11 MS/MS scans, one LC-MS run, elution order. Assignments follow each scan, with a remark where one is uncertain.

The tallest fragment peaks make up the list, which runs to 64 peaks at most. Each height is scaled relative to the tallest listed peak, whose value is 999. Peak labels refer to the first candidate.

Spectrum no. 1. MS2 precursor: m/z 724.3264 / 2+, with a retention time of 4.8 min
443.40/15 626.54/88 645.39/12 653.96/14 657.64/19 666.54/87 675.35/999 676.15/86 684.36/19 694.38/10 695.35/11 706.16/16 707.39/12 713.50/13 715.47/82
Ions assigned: 666.54 = b4, 684.36 = y6-98, 675.35 = precursor-98(2+), 715.47 = precursor-18(2+)
Shortlist:
  [TMT6plex]-HANNTAS[Phospho]MHR (doubtful, 35%)
  [TMT6plex]-HANNT[Phospho]ASMHR (doubtful, 25%)
Localization is not certain.

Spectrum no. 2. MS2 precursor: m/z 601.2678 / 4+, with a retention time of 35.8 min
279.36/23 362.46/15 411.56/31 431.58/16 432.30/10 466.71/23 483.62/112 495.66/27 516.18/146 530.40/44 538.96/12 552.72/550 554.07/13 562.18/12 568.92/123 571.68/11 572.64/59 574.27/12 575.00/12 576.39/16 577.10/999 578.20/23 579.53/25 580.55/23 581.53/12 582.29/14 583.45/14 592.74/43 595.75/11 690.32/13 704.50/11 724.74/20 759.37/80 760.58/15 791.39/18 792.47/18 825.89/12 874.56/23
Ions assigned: 279.36 = y4(2+), 579.53 = y10(2+), 516.18 = y14(3+), 530.40 = y10-98(2+), 759.37 = b6-98, 874.56 = b16-98(2+), 483.62 = y13(3+) or y14-98(3+), 577.10 = precursor-98(4+)
Shortlist:
  [TMT6plex]-GSNSDS[Phospho]PPGHPAPAPS[Phospho]PERR (fairly confident, 95%)
Intensity explained: 55% | Cleavages seen: 3 of 19

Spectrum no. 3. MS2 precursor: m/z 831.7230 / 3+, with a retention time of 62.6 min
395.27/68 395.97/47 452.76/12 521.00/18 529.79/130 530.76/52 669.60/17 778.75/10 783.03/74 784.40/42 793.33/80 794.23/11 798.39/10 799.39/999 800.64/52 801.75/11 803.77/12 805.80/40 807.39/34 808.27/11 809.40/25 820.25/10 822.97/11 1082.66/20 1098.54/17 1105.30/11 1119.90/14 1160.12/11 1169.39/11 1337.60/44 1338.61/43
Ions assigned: 395.27 = y5(2+), 529.79 = y8(2+) +PGD, 784.40 = b6, 1337.60 = b15-98, 799.39 = precursor-98(3+), 1338.61 = b15-98 M+1
Shortlist:
  [TMT6plex]-YYGGGGGGGAAGGGS[Phospho]PGDK[TMT6plex]AEGR (fairly confident, 90%)
Intensity explained: 68% | Cleavages seen: 3 of 22 | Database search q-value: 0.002

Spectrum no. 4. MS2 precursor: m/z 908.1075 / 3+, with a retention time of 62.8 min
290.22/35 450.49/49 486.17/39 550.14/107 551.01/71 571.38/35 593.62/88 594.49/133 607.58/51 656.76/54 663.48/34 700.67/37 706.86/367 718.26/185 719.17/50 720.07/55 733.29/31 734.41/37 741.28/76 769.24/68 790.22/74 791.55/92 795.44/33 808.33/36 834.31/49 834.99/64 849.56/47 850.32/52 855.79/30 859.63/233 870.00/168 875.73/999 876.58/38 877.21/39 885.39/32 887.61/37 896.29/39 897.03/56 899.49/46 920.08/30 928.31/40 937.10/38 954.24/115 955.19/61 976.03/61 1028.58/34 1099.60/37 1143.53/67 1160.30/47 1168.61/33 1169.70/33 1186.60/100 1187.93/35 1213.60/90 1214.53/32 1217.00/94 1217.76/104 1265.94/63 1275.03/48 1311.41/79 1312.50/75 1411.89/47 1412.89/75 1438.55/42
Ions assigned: 290.22 = y2 +DR, 718.26 = y6, 885.39 = y7 +S[Phospho], 1143.53 = y10 +SGN, 1311.41 = y12 +PA, 899.49 = b5, 1099.60 = b7 +AE, 550.14 = b7(2+), 1186.60 = b8 +S, 593.62 = b8(2+), 1411.89 = b10 +PQ, 706.86 = b10(2+), 1217.00 = b20(2+), 1213.60 = y12-98, 1438.55 = y14-98, 954.24 = b16-98(2+), 875.73 = precursor-98(3+), 719.17 = y6 M+1, 1312.50 = y12 M+1
Shortlist:
  [TMT6plex]-K[TMT6plex]LAAGAESPQPASGNS[Phospho]PSEDDR (fairly confident, 95%)
Intensity explained: 51% | Cleavages seen: 8 of 21 | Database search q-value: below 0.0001

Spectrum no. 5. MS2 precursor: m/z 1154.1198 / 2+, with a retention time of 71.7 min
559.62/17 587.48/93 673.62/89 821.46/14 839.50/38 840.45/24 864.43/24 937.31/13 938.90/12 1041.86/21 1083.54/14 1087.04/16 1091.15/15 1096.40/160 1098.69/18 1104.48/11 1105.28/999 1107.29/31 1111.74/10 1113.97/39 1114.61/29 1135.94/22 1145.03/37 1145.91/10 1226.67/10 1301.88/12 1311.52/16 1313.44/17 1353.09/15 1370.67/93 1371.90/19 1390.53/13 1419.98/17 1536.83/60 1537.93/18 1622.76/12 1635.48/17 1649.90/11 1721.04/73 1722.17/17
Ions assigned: 673.62 = y4, 1721.04 = y15, 587.48 = b1 +[TMT6plex]-K[TMT6plex], 1370.67 = b10, 839.50 = y6-98, 1111.74 = y10-98, 1536.83 = b12-98, 1105.28 = precursor-98(2+), 1145.03 = precursor-18(2+), 1537.93 = b12-98 M+1, 1722.17 = y15 M+1
Shortlist:
  [TMT6plex]-K[TMT6plex]PGNNEGSGAPS[Phospho]PLSK[TMT6plex] (fairly confident, 90%)
Intensity explained: 70% | Cleavages seen: 3 of 15 | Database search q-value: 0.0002

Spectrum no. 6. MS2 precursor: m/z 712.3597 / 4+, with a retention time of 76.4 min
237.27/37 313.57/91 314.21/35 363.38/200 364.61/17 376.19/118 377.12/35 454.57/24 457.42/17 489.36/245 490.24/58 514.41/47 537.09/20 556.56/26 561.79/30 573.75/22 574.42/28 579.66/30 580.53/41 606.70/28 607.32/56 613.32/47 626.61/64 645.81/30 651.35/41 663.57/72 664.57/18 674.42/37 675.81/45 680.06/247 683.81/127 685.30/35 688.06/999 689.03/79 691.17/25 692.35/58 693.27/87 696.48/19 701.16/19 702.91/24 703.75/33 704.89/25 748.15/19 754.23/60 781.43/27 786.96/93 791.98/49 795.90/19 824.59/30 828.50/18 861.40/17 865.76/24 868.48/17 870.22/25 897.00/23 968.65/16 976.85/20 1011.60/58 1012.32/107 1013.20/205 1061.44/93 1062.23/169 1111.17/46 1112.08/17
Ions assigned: 376.19 = y1 +K[TMT6plex], 489.36 = y2 +L, 313.57 = y3(2+) +H, 363.38 = y4(2+) +V, 1061.44 = b15(2+), 1111.17 = b16(2+) +V, 786.96 = b17(3+) +H, 561.79 = b8-98(2+), 1012.32 = b15-98(2+), 1062.23 = b16-98(2+), 688.06 = precursor-98(4+), 377.12 = y1 M+1, 490.24 = y2 M+1
Shortlist:
  [TMT6plex]-HS[Phospho]PTEDDESAK[TMT6plex]AEADVHLK[TMT6plex] (tentative, 50%)
  [TMT6plex]-HSPTEDDES[Phospho]AK[TMT6plex]AEADVHLK[TMT6plex] (tentative, 40%)
  [TMT6plex]-HSPT[Phospho]EDDESAK[TMT6plex]AEADVHLK[TMT6plex] (doubtful, 10%)
Localization is not certain.

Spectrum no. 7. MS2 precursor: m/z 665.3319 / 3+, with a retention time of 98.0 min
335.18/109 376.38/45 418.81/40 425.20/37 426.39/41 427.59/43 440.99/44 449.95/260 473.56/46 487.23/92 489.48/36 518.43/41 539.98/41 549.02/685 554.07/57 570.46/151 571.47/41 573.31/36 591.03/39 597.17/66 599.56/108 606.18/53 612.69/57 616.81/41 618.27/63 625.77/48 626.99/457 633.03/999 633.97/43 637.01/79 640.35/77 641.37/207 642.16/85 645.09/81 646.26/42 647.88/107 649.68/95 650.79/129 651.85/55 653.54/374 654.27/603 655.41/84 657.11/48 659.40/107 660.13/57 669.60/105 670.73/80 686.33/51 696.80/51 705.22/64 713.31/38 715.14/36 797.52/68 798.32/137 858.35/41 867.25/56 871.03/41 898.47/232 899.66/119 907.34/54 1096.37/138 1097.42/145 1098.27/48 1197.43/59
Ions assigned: 487.23 = y4, 654.27 = y5 +S[Phospho], 1096.37 = y9, 549.02 = y9(2+), 1197.43 = y10 +T, 599.56 = y10(2+), 570.46 = b3 +[TMT6plex]-NIL, 669.60 = b4 +V, 335.18 = b4(2+), 797.52 = b5 +Q, 898.47 = b6 +T, 449.95 = b6(2+), 641.37 = a4, 633.03 = precursor-98(3+), 659.40 = precursor-18(3+), 571.47 = b3 M+1, 655.41 = y5 M+1, 899.66 = b6 M+1
Shortlist:
  [TMT6plex]-NILVQTPESES[Phospho]PQSR (fairly confident, 85%)
Intensity explained: 55% | Cleavages seen: 6 of 14 | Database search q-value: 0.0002

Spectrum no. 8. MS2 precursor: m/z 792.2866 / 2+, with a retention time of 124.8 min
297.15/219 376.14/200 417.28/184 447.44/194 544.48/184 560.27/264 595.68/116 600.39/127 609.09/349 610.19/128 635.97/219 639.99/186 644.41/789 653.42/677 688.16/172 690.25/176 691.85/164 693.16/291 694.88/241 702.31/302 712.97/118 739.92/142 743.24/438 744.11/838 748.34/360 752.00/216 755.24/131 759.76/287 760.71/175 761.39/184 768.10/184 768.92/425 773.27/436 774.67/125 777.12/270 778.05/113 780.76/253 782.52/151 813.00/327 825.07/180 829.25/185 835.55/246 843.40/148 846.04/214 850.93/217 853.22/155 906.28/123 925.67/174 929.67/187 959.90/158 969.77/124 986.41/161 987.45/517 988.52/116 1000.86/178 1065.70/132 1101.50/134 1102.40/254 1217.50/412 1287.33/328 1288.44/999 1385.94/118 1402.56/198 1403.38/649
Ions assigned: 297.15 = y2 +DY, 986.41 = b6, 1101.50 = b7 +D, 1287.33 = b9 +DA, 1402.56 = b10 +D, 644.41 = b4-98, 743.24 = precursor-98(2+)
Shortlist:
  [TMT6plex]-VMDS[Phospho]DEDDADY (fairly confident, 90%)
Intensity explained: 14% | Cleavages seen: 4 of 10 | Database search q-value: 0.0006

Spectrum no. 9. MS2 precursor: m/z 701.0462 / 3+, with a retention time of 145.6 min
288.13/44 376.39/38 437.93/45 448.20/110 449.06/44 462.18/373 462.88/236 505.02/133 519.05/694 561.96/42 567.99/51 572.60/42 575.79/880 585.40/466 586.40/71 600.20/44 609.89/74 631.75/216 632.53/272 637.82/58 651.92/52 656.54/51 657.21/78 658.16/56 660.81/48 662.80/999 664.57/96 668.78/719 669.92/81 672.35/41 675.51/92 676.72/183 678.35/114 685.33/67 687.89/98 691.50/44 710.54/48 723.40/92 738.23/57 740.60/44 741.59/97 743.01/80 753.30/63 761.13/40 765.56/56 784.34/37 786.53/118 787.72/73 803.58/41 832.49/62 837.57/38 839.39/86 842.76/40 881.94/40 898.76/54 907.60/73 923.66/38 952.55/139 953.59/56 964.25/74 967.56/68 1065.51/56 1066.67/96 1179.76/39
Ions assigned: 585.40 = y5, 839.39 = y7 +SS[Phospho], 952.55 = y8 +L, 1065.51 = y9 +L, 786.53 = b5, 923.66 = b6 +H, 462.18 = b6(2+), 519.05 = b7(2+) +L, 575.79 = b8(2+) +L, 631.75 = b9(2+) +L, 675.51 = b10(2+) +S, 907.60 = b14(2+), 964.25 = b15(2+) +L, 741.59 = y7-98, 967.56 = y9-98, 668.78 = precursor-98(3+), 586.40 = y5 M+1, 787.72 = b5 M+1, 953.59 = y8 M+1
Shortlist:
  [TMT6plex]-LVSQEHLLLSS[Phospho]PEALR (leaning, 75%)
  [TMT6plex]-LVSQEHLLLS[Phospho]SPEALR (doubtful, 20%)
Localization is not certain.

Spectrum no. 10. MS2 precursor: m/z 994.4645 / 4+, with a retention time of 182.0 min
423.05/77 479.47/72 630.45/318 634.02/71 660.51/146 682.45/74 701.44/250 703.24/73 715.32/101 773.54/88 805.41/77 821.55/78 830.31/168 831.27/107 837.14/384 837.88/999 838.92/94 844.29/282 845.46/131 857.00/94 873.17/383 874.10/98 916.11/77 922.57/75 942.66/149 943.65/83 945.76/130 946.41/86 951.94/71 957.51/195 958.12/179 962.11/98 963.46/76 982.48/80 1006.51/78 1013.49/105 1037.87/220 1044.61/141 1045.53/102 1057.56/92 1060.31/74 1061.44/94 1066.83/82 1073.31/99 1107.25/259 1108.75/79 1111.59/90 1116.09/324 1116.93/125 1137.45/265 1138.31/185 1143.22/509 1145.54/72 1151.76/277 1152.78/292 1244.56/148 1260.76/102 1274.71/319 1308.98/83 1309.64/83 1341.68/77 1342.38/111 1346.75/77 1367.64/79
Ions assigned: 630.45 = y5, 701.44 = y6 +A, 830.31 = y7 +E, 1111.59 = y10 +PAL, 837.88 = y15(2+), 873.17 = y16(2+) +A, 922.57 = y17(2+) +V, 1037.87 = y19(2+) +DD, 1073.31 = y20(2+) +A, 1108.75 = y21(2+) +A, 1137.45 = y22(2+) +G, 1308.98 = y26(2+), 660.51 = b4, 773.54 = b5 +L, 957.51 = b7 +AL, 1066.83 = b20(2+), 1116.09 = b21(2+) +V, 1151.76 = b22(2+) +A, 1152.78 = y23-98(2+), 1341.68 = b11-17, 942.66 = b18-18(2+), 1057.56 = b20-18(2+), 1107.25 = b21-18(2+), 831.27 = y7 M+1
Shortlist:
  [TMT6plex]-GFPELALGTQDAGSEGAADDVAPSS[Phospho]PNPALEAPTQER (fairly confident, 85%)
  [TMT6plex]-GFPELALGTQDAGSEGAADDVAPS[Phospho]SPNPALEAPTQER (doubtful, 10%)
Localization is not certain.
Intensity explained: 51% | Cleavages seen: 15 of 36 | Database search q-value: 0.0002

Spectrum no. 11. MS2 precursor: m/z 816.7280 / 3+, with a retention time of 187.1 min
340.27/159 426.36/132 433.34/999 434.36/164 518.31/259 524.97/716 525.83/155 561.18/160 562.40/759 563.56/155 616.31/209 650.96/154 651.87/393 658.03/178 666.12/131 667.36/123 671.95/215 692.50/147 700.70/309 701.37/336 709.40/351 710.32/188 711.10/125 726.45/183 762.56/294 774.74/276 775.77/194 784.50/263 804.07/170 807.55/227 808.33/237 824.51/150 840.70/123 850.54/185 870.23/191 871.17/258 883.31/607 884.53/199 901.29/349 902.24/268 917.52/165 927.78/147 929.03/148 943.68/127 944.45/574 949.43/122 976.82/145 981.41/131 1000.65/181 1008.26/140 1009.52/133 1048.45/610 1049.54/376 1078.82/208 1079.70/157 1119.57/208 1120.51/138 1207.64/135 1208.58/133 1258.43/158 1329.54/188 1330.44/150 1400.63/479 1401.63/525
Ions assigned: 433.34 = y2 +GK[TMT6plex], 562.40 = y3 +E, 709.40 = y4 +F, 1048.45 = y7 +PEL, 524.97 = y7(2+), 1119.57 = y8 +A, 774.74 = y12(2+), 901.29 = b5, 1258.43 = b8 +PPY, 1329.54 = b9 +A, 1400.63 = b10 +A, 700.70 = b10(2+), 917.52 = y15-98(2+), 883.31 = b5-18, 616.31 = b9-98(2+), 651.87 = b10-98(2+), 784.50 = precursor-98(3+), 434.36 = y2 M+1, 563.56 = y3 M+1, 710.32 = y4 M+1, 1049.54 = y7 M+1, 1120.51 = y8 M+1, 1330.44 = b9 M+1, 1401.63 = b10 M+1
Shortlist:
  [TMT6plex]-TWC[Carbamidomethyl]GS[Phospho]PPYAAPELFEGK[TMT6plex] (leaning, 80%)
  [TMT6plex]-T[Phospho]WC[Carbamidomethyl]GSPPYAAPELFEGK[TMT6plex] (doubtful, 15%)
Localization is not certain.

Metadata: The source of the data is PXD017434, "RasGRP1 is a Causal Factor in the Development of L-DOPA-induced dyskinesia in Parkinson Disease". organism=Mus musculus. Striatum lysed in RIPA, acetone precipitated, reduced/alkylated, trypsin digested, TMT labelled and pooled; phosphopeptides enriched with Fe-NTA; nanoLC on PepMap C18 (240 min gradient), Orbitrap Fusion SPS-MS3. Sample conditions: material: striatum; treatment: L-DOPA; extract: phosphopeptide enrichment (Fe-NTA). Digested with trypsin. MS/MS on Orbitrap Fusion, fragmentation by CID. Fragment tolerance: 0.5 m/z.